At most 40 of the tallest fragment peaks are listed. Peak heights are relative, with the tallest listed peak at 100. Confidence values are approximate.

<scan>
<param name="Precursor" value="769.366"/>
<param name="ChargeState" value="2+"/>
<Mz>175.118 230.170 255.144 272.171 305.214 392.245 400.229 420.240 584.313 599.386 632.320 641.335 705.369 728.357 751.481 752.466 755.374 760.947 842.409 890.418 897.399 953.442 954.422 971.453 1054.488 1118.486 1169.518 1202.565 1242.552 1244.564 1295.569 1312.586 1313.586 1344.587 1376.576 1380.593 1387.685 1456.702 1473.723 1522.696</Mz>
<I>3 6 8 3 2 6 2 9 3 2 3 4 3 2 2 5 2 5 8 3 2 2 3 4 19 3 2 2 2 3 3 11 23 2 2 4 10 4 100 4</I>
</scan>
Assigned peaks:
175.118,y1+
272.171,y2+
400.229,y3+
584.313,y5+
641.335,y6+
755.374,y7+
842.409,y8+
971.453,y9+
1118.486,y10+
420.240,b1+
897.399,b5+
954.422,b6+
255.144,y2-NH3+
953.442,y9-H2O+
1054.488,y10-CH4SO+
632.320,b3-CH4SO+
890.418,b6-CH4SO+
1202.565,b9-CH4SO+
392.245,a1+
305.214,whole tag
ID: (tmtpro)-DM(ox)ESNGPSQPR
Confidence: 99%
Modifications: a TMTpro tag on the N-terminus and oxidation on M2
Elemental formula: C55[13C]7H101N17[15N]2O24S
Bonds covered: 9 of 10
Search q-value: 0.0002
Species: Mus musculus

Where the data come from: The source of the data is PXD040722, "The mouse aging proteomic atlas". Source species: Mus musculus. Sample details: strain: C57BL/6J; genotype: wild type; mixed in run: ages 6, 15, 24 and 30 months. The protease used was trypsin. What were the spectra measured on? Orbitrap Fusion Lumos.